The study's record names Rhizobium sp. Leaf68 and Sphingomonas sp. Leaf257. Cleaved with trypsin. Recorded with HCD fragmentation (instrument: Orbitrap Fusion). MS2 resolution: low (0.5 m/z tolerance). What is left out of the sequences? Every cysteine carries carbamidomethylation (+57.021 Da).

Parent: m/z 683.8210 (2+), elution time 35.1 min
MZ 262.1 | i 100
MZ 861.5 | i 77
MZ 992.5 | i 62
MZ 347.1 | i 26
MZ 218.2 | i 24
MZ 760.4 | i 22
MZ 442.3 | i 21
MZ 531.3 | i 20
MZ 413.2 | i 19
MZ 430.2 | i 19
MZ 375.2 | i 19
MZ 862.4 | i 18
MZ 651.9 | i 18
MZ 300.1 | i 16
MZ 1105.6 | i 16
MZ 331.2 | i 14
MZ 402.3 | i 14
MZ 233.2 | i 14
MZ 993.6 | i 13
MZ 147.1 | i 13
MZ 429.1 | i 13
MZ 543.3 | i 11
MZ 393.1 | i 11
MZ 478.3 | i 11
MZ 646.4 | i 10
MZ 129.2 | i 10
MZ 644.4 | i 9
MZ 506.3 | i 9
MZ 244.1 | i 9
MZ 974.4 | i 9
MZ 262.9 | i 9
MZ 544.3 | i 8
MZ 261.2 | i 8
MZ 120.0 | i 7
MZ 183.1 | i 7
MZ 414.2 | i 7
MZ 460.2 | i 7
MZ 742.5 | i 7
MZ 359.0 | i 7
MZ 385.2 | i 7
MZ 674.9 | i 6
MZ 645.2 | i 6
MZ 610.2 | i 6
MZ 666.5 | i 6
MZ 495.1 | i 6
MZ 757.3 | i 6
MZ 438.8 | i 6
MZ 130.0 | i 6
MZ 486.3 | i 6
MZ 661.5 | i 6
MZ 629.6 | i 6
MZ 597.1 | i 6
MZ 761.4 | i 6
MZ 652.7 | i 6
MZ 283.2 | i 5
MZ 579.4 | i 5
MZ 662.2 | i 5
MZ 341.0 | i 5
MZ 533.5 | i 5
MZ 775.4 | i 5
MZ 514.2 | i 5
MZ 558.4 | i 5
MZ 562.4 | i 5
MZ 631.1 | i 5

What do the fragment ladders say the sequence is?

For precursor m/z 683.8210 and charge 2+: neutral mass 1365.627 Da.

y ladder from the C-terminus, baseline water + proton = 19.018:
y1 147.1: +128.1 = K/Q
y2 218.2: +71.1 = A
y3 331.2: +113.0 = L/I
y4 402.3: +71.1 = A
y5 531.3: +129.0 = E
y6 646.4: +115.1 = D
y7 760.4: +114.0 = N
y8 861.5: +101.1 = T
y9 992.5: +131.0 = M
y10 1105.6: +113.1 = L/I
Beyond the last y ion, up to the whole peptide (MH+): 261.0 = a gap consistent with C(+57.02) + T, or F + N, or M(+15.99) + N

In the b series, reading runs from the N-terminus and begins at a proton (1.007):
b 262.1: +261.1 = a gap consistent with C(+57.02) + T, or F + N, or M(+15.99) + N
b 375.2: +113.1 = L/I
b 506.3: +131.1 = M

These steps get as far as {261.1}LMTNDEALA(K/Q), leaving the gaps open. L = Leu or Ile.

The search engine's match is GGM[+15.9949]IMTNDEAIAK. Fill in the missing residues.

261.1 = GGM[+15.9949] (calculated 261.078)
Total: 1365.627 Da calculated, 1365.627 Da from the precursor.

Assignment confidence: near certain, 99%
Peak assignments:
y1: 147.1
y2: 218.2
y3: 331.2
y4: 402.3
y5: 531.3
y6: 646.4
y7: 760.4
y8: 861.5
y9: 992.5
y10: 1105.6
b3: 262.1
b4: 375.2
b5: 506.3
y1-H2O: 129.2
y4-NH3: 385.2
y7-H2O: 742.5
y9-H2O: 974.4
b3-H2O: 244.1
a4: 347.1
a5: 478.3
precursor-H2O++: 674.9
y7 isotope: 761.4
y8 isotope: 862.4
y9 isotope: 993.6